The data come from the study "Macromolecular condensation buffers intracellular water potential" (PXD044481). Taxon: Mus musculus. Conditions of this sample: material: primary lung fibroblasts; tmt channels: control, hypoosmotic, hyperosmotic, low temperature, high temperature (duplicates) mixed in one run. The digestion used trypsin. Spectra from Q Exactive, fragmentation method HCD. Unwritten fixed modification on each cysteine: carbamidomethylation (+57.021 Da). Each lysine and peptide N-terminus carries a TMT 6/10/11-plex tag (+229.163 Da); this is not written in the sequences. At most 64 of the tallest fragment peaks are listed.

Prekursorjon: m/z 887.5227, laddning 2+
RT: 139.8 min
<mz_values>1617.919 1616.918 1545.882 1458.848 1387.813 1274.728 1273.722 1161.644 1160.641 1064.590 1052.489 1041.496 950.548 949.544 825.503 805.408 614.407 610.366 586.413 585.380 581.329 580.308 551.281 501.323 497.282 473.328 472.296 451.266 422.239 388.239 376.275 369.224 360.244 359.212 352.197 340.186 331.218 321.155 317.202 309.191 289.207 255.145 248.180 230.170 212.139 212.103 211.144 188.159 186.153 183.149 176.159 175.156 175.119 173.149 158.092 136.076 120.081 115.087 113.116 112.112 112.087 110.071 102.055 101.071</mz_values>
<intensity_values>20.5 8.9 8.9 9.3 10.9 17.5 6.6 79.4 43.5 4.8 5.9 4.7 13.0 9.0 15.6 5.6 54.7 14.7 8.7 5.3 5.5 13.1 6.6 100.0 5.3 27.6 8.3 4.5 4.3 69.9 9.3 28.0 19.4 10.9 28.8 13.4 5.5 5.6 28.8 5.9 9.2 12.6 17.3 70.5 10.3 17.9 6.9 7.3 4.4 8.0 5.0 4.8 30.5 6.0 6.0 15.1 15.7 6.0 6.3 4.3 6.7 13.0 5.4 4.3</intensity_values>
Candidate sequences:
- SALLPNPLELQPPR | secure
Elemental formula: C78[13C]4H137N20[15N]O22 | Calculated monoisotopic mass: 1773.0352 Da | Mass error: -2.4 ppm | Matched intensity: 65% | Bond coverage: 9 of 13 | Species: Mus musculus | Precursor neutral mass: 1773.031 Da | Residues the ladder does not order: P5-N6, P7-E9
Peak labels: 101.071 (imm Q), 102.055 (imm E), 112.087 (imm R-NH3), 158.092 (y1-NH3), 175.119 (y1), 183.149 (internal LP-CO), 211.144 (internal LP), 212.103 (internal PN), 230.170 (whole tag), 255.145 (y2-NH3), 289.207 (a1), 317.202 (b1), 340.186 (internal PLE), 352.197 (y3-NH3), 360.244 (a2), 369.224 (y3), 388.239 (b2), 422.239 (internal LPNP), 473.328 (a3), 497.282 (y4), 501.323 (b3), 551.281 (internal PNPLE), 581.329 (internal PLELQ), 586.413 (a4), 610.366 (y5), 614.407 (b4), 825.503 (b6), 949.544 (y8), 1160.641 (y10), 1273.722 (y11), 1387.813 (b11-H2O)